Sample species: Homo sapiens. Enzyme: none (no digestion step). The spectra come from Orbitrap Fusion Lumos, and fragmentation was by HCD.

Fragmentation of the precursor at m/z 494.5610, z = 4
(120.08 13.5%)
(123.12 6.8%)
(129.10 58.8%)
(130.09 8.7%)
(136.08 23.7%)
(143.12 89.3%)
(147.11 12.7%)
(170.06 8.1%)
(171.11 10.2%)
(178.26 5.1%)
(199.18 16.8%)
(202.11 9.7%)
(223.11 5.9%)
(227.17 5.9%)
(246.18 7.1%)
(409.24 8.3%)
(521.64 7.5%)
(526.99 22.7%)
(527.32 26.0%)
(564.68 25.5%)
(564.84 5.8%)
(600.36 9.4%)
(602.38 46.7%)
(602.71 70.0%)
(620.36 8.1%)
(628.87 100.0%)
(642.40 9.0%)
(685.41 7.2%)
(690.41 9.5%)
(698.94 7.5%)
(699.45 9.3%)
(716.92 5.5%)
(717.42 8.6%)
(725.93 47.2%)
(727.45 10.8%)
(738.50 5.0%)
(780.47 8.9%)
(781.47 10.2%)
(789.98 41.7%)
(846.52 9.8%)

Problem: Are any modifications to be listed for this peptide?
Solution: Negative.

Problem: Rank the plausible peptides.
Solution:
1) GIILKAAKRFQINIYVK	0.99

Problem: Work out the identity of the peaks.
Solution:
147.11	y1
246.18	y2
409.24	y3
690.41	y11(2+)
725.93	y12(2+)
789.98	y13(2+)
526.99	y13(3+)
846.52	y14(2+)
564.68	y14(3+)
602.38	y15(3+)
171.11	b2
727.45	b13(2+)
129.10	y1-H2O
130.09	y1-NH3
717.42	y12-NH3(2+)
781.47	y13-NH3(2+)
143.12	a2
199.18	int II-CO
227.17	int II
120.08	imm F
136.08	imm Y
527.32	y13(3+)+i
602.71	y15(3+)+i

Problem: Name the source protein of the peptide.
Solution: Lysosome membrane protein 2 (SCARB2, Q14108), residues 374 to 390.

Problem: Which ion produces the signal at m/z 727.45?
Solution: Ion b13(2+) is the peak at m/z 727.45: the first 13 residues (GIILKAAKRFQIN), charge 2+.